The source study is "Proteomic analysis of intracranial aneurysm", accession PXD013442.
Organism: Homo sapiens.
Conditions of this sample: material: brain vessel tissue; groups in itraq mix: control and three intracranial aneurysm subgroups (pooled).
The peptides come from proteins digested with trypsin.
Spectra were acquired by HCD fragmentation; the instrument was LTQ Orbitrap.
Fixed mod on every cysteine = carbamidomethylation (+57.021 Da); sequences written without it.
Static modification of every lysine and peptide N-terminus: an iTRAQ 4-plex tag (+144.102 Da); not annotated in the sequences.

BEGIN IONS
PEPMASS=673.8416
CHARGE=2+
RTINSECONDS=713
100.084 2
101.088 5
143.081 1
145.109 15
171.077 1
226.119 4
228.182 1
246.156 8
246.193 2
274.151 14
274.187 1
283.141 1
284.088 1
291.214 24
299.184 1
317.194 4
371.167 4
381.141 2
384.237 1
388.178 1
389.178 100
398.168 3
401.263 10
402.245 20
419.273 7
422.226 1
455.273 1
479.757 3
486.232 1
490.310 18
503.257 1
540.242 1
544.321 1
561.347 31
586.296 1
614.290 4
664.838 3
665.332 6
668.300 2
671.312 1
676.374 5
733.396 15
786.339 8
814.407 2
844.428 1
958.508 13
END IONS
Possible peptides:
#1 EDPQGDAAQK [99%]
Mods: only the fixed ones | Mass error: -2.3 ppm | Taxon: Homo sapiens | Neutral mass: 1345.669 Da | Cleavage: one end was not made by the enzyme | Order not fixed by the main ion series: none
Annotated peaks: {"y(1)": 291.214, "y(2)": 419.273, "y(3)": 490.310, "y(4)": 561.347, "y(5)": 676.374, "y(6)": 733.396, "y(8)": 958.508, "y(8)^2": 479.757, "b(1)": 274.151, "b(2)": 389.178, "b(3)": 486.232, "b(4)": 614.290, "b(5)": 671.312, "b(6)": 786.339, "y(1)-NH3": 274.187, "y(2)-H2O": 401.263, "y(2)-NH3": 402.245, "y(4)-NH3": 544.321, "y(7)-NH3": 844.428, "y(7)-H2O^2": 422.226, "b(2)-H2O": 371.167, "a(1)": 246.156, "a(4)": 586.296, "precursor-H2O^2": 664.838, "precursor-NH3^2": 665.332, "internal-AA": 143.081, "internal-PQ": 226.119, "internal-PQG": 283.141, "internal-DPQG": 398.168, "internal-PQGDAA": 540.242, "cleaved tag": 145.109}